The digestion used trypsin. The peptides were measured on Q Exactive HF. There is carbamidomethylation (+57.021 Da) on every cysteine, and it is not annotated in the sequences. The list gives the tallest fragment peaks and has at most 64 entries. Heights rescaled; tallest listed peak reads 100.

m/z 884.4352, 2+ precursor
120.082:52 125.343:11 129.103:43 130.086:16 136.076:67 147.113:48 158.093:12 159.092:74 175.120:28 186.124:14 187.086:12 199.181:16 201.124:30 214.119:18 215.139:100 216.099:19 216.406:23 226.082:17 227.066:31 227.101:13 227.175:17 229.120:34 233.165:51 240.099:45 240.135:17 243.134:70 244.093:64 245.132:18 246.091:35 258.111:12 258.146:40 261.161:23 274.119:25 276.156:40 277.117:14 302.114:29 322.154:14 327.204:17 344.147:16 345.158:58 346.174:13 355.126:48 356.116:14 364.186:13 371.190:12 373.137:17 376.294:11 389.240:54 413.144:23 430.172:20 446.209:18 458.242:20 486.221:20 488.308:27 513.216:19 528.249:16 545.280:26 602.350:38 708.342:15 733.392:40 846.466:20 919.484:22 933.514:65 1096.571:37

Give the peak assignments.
{"y1+ +K": 147.113, "y2+ +E": 276.156, "y3+ +I": 389.240, "y4+ +V": 488.308, "y5+ +N": 602.350, "y6+ +M": 733.392, "y7+ +L": 846.466, "y8+ +S": 933.514, "y9+ +Y": 1096.571, "b2+ +IE": 243.134, "b3+ +Q": 371.190, "b4+ +D": 486.221, "y1-H2O+": 129.103, "y1-NH3+": 130.086, "y2-H2O+": 258.146, "a2+": 215.139, "int NV-CO": 186.124, "int SL": 201.124, "int NV": 214.119, "int QD-CO": 216.099, "int EQ-H2O": 240.099, "int QD": 244.093, "int LM": 245.132, "int MN": 246.091, "int EQ": 258.111, "int DW-CO": 274.119, "int DW": 302.114, "int NVI": 327.204, "int MNV": 345.158, "int YSL-H2O": 346.174, "int EQD-H2O": 355.126, "int YSL": 364.186, "int EQD": 373.137, "int QDW": 430.172, "int SLMN": 446.209, "int LMNV": 458.242, "immonium Y": 136.076, "immonium W": 159.092}

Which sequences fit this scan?
IEQDWYSLMNVIEK [99%]